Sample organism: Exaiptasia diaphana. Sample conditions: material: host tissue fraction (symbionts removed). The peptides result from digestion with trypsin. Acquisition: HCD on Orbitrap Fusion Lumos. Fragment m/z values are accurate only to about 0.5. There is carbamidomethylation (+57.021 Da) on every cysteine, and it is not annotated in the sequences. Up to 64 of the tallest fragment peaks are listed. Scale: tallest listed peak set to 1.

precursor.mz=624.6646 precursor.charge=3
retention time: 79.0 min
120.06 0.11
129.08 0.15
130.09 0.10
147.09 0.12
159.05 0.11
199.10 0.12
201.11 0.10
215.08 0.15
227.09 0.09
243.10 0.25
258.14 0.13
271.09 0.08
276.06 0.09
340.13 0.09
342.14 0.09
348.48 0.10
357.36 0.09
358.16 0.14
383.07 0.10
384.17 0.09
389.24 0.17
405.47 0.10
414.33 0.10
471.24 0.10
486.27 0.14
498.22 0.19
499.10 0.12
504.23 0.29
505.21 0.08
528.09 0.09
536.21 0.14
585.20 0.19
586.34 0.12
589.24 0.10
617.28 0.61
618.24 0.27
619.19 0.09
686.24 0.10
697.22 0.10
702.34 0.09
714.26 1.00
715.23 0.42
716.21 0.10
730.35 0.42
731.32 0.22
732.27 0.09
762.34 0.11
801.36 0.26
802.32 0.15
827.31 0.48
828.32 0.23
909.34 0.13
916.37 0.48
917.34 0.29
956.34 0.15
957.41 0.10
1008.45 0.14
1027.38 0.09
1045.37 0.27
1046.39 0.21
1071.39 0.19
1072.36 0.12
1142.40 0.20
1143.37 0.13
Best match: NRLNSELEDAIIDLEK
ID confidence: 99%
Chemical formula: C79H134N22O30
Calculated monoisotopic mass: 1870.9636 Da
Bond coverage: 13 of 15
Order not shown by the fragments: N1-R2, L3-N4
Fragment assignments:
147.09  y1
276.06  y2
389.24  y3
504.23  y4
617.28  y5
730.35  y6
801.36  y7
916.37  y8
1045.37  y9
271.09  b2
498.22  b4
585.20  b5
714.26  b6
827.31  b7
414.33  b7 2+
956.34  b8
1071.39  b9
536.21  b9 2+
1142.40  b10
697.22  b6-NH3
243.10  a2
686.24  a6
505.21  y4 13C
618.24  y5 13C
715.23  b6 13C
731.32  y6 13C
802.32  y7 13C
828.32  b7 13C
917.34  y8 13C
957.41  b8 13C
1046.39  y9 13C
1072.36  b9 13C
1143.37  b10 13C